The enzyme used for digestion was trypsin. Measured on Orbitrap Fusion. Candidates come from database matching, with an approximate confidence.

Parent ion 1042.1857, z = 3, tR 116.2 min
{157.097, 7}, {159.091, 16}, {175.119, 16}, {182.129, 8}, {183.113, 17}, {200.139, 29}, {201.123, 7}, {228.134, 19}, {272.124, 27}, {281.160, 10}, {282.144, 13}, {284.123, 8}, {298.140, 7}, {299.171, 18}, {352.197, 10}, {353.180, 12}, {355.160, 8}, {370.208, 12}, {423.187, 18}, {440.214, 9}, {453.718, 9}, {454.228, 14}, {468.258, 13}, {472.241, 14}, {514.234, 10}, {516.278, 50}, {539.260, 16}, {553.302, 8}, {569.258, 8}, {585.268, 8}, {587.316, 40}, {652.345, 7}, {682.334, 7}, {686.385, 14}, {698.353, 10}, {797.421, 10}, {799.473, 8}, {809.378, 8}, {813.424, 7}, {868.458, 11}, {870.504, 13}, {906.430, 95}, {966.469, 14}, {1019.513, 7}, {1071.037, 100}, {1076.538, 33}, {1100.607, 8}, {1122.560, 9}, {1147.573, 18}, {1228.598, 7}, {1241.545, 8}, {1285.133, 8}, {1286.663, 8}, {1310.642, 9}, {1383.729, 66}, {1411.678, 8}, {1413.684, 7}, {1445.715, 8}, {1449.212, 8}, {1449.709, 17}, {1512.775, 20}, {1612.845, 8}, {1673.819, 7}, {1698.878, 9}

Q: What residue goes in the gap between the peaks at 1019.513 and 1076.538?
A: The match is glycine (G): gap 57.025, residue mass 57.021.

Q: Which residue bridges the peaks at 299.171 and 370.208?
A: The gap is 71.037, which matches alanine (A), residue mass 71.037.

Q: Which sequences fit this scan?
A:
  QVAAWLEADPRVDYVTYAGLPSSPYAER (0.99)

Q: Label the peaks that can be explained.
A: 175.119 (y1); 809.378 (y7); 906.430 (y8); 453.718 (y8 2+); 1019.513 (y9); 1076.538 (y10); 1147.573 (y11); 1310.642 (y12); 1411.678 (y13); 1673.819 (y15); 1071.037 (y19 2+); 1228.598 (y22 2+); 1285.133 (y23 2+); 1413.684 (y25 2+); 1449.212 (y26 2+); 228.134 (b2); 299.171 (b3); 370.208 (b4); 281.160 (b3-H2O); 282.144 (b3-NH3); 352.197 (b4-H2O); 353.180 (b4-NH3); 539.260 (b5-NH3); 652.345 (b6-NH3); 966.469 (b9-H2O); 200.139 (a2); 183.113 (int. VT-H2O); 201.123 (int. VT); 272.124 (int. PSS); 284.123 (int. ADP); 468.258 (int. DPRV); 159.091 (Imm-W); 1449.709 (y26 2+ isotope)